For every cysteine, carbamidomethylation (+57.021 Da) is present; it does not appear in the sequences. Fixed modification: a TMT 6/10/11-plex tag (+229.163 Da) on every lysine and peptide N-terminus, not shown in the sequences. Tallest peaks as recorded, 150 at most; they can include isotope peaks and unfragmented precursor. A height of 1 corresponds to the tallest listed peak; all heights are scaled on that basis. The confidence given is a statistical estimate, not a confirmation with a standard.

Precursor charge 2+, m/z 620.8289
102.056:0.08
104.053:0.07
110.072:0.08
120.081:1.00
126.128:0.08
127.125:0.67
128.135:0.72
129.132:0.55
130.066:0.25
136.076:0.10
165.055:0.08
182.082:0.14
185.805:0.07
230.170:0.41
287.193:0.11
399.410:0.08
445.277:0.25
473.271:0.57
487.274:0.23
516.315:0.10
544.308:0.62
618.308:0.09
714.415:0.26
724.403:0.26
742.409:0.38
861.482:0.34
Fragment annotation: 120.08 -> imm(F), 128.14 -> reporter ion, 127.13 -> reporter ion, 544.31 -> b3, 473.27 -> b2, 129.13 -> reporter ion, 230.17 -> whole tag, 742.41 -> b5, 724.40 -> b5-H2O, 714.42 -> a5, 445.28 -> a2, 182.08 -> y1, 287.19 -> b1, 136.08 -> imm(Y), 516.32 -> a3, 126.13 -> reporter ion
Possible peptides:
1. GWAPTFIGY, confident, 99%
Precursor mass error: -4.7 ppm
Explained intensity: 82%
Bond coverage: 5 of 8
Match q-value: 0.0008
Precursor neutral mass: 1239.643 Da
Residues whose order the peaks leave open: P4-T5, F6-G8

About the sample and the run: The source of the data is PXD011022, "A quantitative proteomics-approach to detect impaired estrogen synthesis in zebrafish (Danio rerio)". The sample material stems from Danio rerio. Recorded for this sample: material: liver; time: 21 days exposure. Peptides were generated by digestion with trypsin. Instrument = Q Exactive.